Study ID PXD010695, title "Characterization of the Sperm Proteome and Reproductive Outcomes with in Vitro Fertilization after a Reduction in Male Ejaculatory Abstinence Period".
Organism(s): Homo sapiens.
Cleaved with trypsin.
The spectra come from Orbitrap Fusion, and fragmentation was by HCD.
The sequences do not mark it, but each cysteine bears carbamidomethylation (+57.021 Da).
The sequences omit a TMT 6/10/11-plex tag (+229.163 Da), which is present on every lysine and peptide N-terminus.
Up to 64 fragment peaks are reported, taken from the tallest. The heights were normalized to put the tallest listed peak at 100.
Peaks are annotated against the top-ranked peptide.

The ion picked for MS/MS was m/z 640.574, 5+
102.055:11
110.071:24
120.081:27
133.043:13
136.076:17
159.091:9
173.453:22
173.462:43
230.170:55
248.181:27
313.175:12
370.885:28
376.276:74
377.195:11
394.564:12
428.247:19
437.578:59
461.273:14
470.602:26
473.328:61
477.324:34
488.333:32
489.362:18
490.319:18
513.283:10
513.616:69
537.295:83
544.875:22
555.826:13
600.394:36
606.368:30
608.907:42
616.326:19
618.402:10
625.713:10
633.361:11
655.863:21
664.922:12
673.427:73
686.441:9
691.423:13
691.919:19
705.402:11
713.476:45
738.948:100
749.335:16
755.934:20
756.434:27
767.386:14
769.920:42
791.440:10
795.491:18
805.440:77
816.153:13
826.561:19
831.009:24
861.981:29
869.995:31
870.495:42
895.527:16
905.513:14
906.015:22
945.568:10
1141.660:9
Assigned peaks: y8++ at 738.95, b11+++ at 537.30, b11++ at 805.44, y1 at 376.28, y7++ at 673.43, b10+++ at 513.62, b8+++ at 437.58, cleaved tag at 230.17, int LKEL at 713.48, y6++ at 608.91, b10++ at 769.92, y3-H2O at 600.39, y4++ at 488.33, b12++ at 861.98, b6+++ at 370.89, b9+++ at 470.60, Imm-H at 110.07, y10++ at 831.01, y5++ at 544.88, b8++ at 655.86, b4 at 616.33, y2 at 489.36, y9++ at 795.49, y11++ at 895.53, b6++ at 555.83, y15+++ at 816.15, b7+++ at 394.56, b9++ at 705.40, b5++ at 377.20, Imm-E at 102.06, y3 at 618.40
Proposed peptide: SGNQHKAEVEAIMEQLKELK
Reliability: very strong
Formula: C129[13C]16H244N32[15N]4O41S; Matched intensity: 63%; Bonds covered: 16 of 19; From protein: Outer dense fiber protein 2 (ODF2, Q5BJF6); Residues: 373-392; Neutral mass: 3197.834 Da; Stretches of unproven order: S1-Q4